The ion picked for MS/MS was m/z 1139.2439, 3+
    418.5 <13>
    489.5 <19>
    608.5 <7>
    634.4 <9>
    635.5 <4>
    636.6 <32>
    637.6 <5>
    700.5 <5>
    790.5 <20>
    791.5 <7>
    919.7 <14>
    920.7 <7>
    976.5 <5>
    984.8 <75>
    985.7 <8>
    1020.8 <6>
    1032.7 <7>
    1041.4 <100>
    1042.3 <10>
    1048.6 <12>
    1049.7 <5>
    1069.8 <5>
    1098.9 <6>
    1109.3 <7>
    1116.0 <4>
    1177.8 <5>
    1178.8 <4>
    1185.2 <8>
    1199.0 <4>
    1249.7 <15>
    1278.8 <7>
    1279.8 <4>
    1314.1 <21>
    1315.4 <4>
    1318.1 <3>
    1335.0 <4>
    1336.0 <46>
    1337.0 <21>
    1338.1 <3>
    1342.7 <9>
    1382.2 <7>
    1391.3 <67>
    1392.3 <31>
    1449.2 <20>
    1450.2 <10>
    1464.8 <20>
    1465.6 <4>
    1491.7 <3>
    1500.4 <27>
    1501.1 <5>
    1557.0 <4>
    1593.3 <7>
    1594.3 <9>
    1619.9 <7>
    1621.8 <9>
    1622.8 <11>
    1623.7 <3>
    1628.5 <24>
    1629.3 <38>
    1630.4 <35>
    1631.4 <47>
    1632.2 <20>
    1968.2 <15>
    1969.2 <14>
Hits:
  [TMTpro]-LAFPGETLSDIPC[Carbamidomethyl]K[TMTpro]TEEEGVGC[Carbamidomethyl]GGAGR | firm, 99%
Modified residues: a TMTpro tag on the N-terminus, carbamidomethylation on C13, a TMTpro tag on K14 and carbamidomethylation on C22; Precursor mass error: +1.6 ppm; Backbone bonds with an ion: 13 of 26; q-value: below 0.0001; Source protein: Chromatin assembly factor 1 subunit A (CHAF1A, Q13111); Location: 169-195; Measured neutral mass: 3414.710 Da; Order taken from the database: P4-T7, L8-S9, P12-K14, G19-V20, G21-A25, G26-R27
Matched peaks:
m/z 418.5: b1
m/z 489.5: b2
m/z 608.5: a3
m/z 634.4: y7
m/z 635.5: y7 iso1
m/z 636.6: b3
m/z 637.6: b3 iso1
m/z 790.5: y9
m/z 791.5: y9 iso1
m/z 919.7: b6 or y10
m/z 984.8: y16 2+
m/z 1020.8: b7
m/z 1041.4: y17 2+
m/z 1048.6: y11
m/z 1049.7: y11 iso1
m/z 1069.8: b14 2+
m/z 1098.9: y18 2+
m/z 1177.8: y12
m/z 1178.8: y12 iso1
m/z 1199.0: y20 2+
m/z 1278.8: y13
m/z 1279.8: y13 iso1
m/z 1336.0: b10
m/z 1337.0: b10 iso1
m/z 1593.3: b25 2+
m/z 1968.2: y16
m/z 1969.2: y16 iso1

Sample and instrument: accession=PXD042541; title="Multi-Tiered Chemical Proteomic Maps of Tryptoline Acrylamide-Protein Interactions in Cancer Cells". Sample origin: Homo sapiens. Experimental condition: strain: Ramos; material: cells. Cleaved with trypsin. Fragmented using CID. The fragment scans are low resolution (about ±0.5 m/z).